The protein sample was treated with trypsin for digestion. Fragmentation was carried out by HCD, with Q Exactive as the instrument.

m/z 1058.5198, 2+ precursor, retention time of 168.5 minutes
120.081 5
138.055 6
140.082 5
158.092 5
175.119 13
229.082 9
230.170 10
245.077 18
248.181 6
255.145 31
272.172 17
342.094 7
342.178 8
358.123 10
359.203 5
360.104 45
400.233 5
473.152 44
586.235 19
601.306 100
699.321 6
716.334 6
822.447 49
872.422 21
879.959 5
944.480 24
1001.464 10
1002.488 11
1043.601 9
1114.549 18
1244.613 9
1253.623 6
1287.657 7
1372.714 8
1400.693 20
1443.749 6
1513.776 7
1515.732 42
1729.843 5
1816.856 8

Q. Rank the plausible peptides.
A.
1. [+42.0106]-ADEDLIFRLEGVDGGQSPR, probability 99%

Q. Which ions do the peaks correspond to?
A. 601.306 [y6] | 822.447 [y15(2+)] | 360.104 [internal DED] | 473.152 [b4] | 1515.732 [b13] | 255.145 [y2-NH3] | 944.480 [y17(2+)] | 872.422 [y9] | 1400.693 [b12] | 586.235 [b5] | 245.077 [internal DE] | 1114.549 [y11] | 272.172 [y2] | 175.119 [y1] | 1002.488 [b8] | 358.123 [b3] | 1001.464 [y10] | 229.082 [b2] | 1244.613 [b10] | 342.178 [y3-NH3] | 1372.714 [a12] | 1513.776 [y14-NH3] | 342.094 [internal DED-H2O] | 699.321 [b6] | 1253.623 [y12-NH3] | 716.334 [y7] | 359.203 [y3] | 158.092 [y1-NH3] | 879.959 [y16(2+)] | 120.081 [immonium F]

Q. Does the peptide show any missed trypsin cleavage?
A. 1, on the C-terminal side of R8.

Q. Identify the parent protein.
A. Eukaryotic elongation factor 2 kinase (EEF2K, O00418), residues 2 to 20.

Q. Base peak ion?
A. At m/z 601.306 the ion is y6, which denotes the last 6 residues (GGQSPR), charge 1+.